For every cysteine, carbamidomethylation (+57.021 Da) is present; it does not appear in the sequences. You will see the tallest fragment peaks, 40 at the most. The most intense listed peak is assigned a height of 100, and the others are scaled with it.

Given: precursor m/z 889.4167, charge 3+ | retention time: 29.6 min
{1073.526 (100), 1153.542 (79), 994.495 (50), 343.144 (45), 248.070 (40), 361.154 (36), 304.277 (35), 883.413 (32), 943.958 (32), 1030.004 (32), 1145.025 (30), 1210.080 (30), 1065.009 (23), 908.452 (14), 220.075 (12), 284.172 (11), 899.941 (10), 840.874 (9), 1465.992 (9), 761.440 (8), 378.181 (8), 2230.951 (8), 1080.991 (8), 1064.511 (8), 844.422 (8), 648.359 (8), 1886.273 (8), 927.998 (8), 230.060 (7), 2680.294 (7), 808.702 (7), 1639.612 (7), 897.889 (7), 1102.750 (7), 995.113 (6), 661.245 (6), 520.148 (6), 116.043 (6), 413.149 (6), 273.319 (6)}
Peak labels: 220.075 = a2, 230.060 = b2-18, 248.070 = b2, 284.172 = y2, 343.144 = b3-18, 361.154 = b3, 648.359 = y5, 661.245 = b6-18, 761.440 = y6, 844.422 = y14^2, 883.413 = p-18^3, 899.941 = y15-17^2, 908.452 = y15^2, 943.958 = y16^2, 994.495 = y17^2, 1030.004 = y18^2, 1064.511 = y19-18^2, 1065.009 = y19-17^2, 1073.526 = y19^2, 1145.025 = y20-17^2, 1153.542 = y20^2, 1210.080 = y21^2
Candidates:
1. CSLCSATAQNLTDMNTHIHQVHK - 99%
Molecular formula: C108H176N36O37S3
Calculated monoisotopic mass: 2665.2159 Da
Error: +4.6 ppm
From protein: E3 SUMO-protein ligase ZNF451 (ZNF451, Q9Y4E5)
Taxon: Homo sapiens
Precursor neutral mass: 2665.228 Da

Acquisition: Origin (species): Homo sapiens. Experimental condition: strain: U2OS; material: cells; method: Q Exactive HF; fraction: F5. Enzyme: trypsin. Fragmentation by HCD.